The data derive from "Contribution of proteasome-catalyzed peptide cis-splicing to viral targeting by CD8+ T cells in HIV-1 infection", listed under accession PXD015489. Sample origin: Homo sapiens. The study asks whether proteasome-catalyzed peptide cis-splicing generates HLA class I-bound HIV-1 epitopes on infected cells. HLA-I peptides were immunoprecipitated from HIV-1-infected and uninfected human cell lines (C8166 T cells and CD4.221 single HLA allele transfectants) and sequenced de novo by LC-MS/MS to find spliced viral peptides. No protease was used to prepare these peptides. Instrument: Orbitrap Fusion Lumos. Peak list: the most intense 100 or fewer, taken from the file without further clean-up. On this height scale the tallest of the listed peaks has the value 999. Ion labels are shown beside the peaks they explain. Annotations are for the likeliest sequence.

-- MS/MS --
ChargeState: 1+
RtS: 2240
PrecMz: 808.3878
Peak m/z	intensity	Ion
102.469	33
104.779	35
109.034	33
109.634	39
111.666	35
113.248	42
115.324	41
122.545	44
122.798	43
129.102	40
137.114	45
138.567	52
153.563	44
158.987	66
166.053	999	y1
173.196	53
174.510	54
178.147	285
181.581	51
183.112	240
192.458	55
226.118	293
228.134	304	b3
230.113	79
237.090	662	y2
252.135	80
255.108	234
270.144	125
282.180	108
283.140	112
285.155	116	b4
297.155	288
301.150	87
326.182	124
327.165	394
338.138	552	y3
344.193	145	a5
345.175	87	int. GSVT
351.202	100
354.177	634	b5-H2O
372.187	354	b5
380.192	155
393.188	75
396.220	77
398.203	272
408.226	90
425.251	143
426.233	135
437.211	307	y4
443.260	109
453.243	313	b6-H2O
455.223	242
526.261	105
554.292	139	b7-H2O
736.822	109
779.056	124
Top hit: GAVGSVTAM[+15.9949]
Chance of being right: 99%
Lower-ranked matches: nothing close
PTMs: oxidation on M9 | Molecular formula: C32H57N9O13S | Mass error: +1.1 ppm | Source protein: Peroxisomal membrane protein PMP34 (SLC25A17, O43808) | Position in protein: 16-24 | Neutral mass: 807.381 Da | Residues the ladder does not order: G1-V3